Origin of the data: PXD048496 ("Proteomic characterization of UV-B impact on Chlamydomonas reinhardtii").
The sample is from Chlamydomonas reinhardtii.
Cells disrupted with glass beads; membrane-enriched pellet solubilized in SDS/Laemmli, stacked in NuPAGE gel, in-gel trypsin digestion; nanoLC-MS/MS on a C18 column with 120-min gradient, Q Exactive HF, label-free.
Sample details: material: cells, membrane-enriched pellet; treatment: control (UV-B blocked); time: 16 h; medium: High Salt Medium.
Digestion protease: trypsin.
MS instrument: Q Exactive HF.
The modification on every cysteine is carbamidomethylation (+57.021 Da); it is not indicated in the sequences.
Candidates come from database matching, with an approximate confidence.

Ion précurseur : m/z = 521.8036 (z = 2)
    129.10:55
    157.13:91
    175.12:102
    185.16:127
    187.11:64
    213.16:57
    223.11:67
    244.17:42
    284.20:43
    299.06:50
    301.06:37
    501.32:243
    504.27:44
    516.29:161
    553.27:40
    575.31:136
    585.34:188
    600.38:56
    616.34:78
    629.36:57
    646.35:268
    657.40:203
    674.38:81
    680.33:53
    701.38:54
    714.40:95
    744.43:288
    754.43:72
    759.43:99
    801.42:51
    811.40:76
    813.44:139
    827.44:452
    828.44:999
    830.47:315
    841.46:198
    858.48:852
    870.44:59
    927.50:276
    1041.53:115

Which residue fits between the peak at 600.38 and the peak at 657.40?
Measured gap 57.02 versus residue mass 57.02: a match to glycine (G).

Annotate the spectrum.
a2 157.13
y1 175.12
y4 501.32
y5 600.38
y6 657.40
y7 744.43
y8-NH3 841.46
y8 858.48

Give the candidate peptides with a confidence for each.
  AINSGVNIVR, very high
Likely also present: LVALAAGSNVK (2+), giving b2 213.16, b3 284.20, y6 575.31, y7 646.35, y9 830.47